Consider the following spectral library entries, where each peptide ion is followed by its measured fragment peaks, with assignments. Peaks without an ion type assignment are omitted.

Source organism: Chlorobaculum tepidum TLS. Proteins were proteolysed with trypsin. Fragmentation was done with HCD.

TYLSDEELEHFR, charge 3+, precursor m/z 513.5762
237.124=100 a2
701.376=27 y5
588.290=22 y4
459.247=19 y3
1161.517=19 y9
581.263=18 y9 2+
830.416=17 y6
265.119=17 b2
1074.485=15 y8
959.457=14 y7
322.188=11 y2
637.805=10 y10 2+
203.066=8 internal SD
537.747=7 y8 2+
471.227=7 y7-H2O 2+
332.109=6 internal SDE
245.077=5 internal DE
461.152=5 internal SDEE
201.124=5 internal LS
480.233=5 y7 2+
259.093=4 internal EE
374.120=3 internal DEE
298.140=3 internal LSD-H2O
941.447=3 y7-H2O
812.406=3 y6-H2O
351.193=3 y5 2+
572.258=3 y9-H2O 2+
217.082=3 internal DE-CO
316.151=3 internal LSD
406.707=2 y6-H2O 2+
570.279=2 y4-H2O
628.800=2 y10-H2O 2+
Confidence in the match: 99%

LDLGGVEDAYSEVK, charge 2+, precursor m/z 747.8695
1153.536=100 y11
940.426=82 y8
229.119=56 b2
1096.516=45 y10
201.124=42 a2
811.384=36 y7
696.357=33 y6
462.257=32 y4
246.182=24 y2
343.162=23 internal DLGG
625.320=21 y5
1266.621=19 y12
1039.493=19 y9
228.135=16 internal LGG
922.415=14 y8-H2O
1381.646=14 y13
286.140=10 internal DLG
214.119=8 internal GGV
375.225=8 y3
357.214=7 y3-H2O
316.115=7 internal EDA
451.183=7 internal AYSE
1135.526=6 y11-H2O
456.246=6 b5
316.151=5 internal SEV
327.203=5 internal LGGV
217.082=5 internal SE
428.251=5 a5
380.145=4 internal YSE
342.203=4 b3
Confidence in the match: 99%

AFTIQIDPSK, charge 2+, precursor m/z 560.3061
331.198=100 y3
191.118=63 a2
901.498=50 y8
687.367=44 y6
219.113=33 b2
800.451=33 y7
187.144=28 internal TI-CO
670.341=26 y6-NH3
302.150=24 b3-H2O
446.225=22 y4
320.161=20 b3
669.357=13 y6-H2O
234.145=12 y2
313.187=9 y3-H2O
343.198=8 internal TIQ
215.139=8 internal TI
357.177=7 internal QID
242.150=7 internal IQ
197.129=6 internal TI-H2O
415.234=6 b4-H2O
249.123=4 internal FT
185.092=4 internal PS
515.782=3 y9-H2O 2+
771.402=3 b7-H2O
428.214=3 y4-H2O
221.129=3 internal FT-CO
216.134=3 y2-H2O
543.293=3 b5-H2O
231.113=3 internal FT-H2O
400.730=3 y7 2+
551.301=3 precursor-H2O 2+
335.182=2 y6-H2O 2+
Confidence in the match: 99%

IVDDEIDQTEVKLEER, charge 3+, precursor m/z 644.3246
185.165=100 a2
1246.628=78 y10
859.908=60 y14 2+
360.105=54 internal DDE
1003.542=48 y8
674.384=33 y5
1131.600=31 y9
213.160=30 b2
902.495=29 y7
773.452=28 y6
231.062=27 internal DD
304.162=26 y2
909.444=25 y15 2+
546.289=25 y4
623.818=20 y10 2+
680.360=19 y11 2+
433.205=17 y3
802.394=16 y13 2+
744.882=15 y12 2+
1114.578=14 y9-NH3
1359.714=13 y11
557.792=11 y9-NH3 2+
473.189=10 internal DDEI
245.077=10 internal DE
1229.605=10 y10-NH3
850.903=9 y14-H2O 2+
566.304=9 y9 2+
735.876=8 y12-H2O 2+
459.173=8 internal VDDE
557.299=8 y9-H2O 2+
203.067=7 internal DD-CO
330.130=7 internal VDD
Confidence in the match: 99%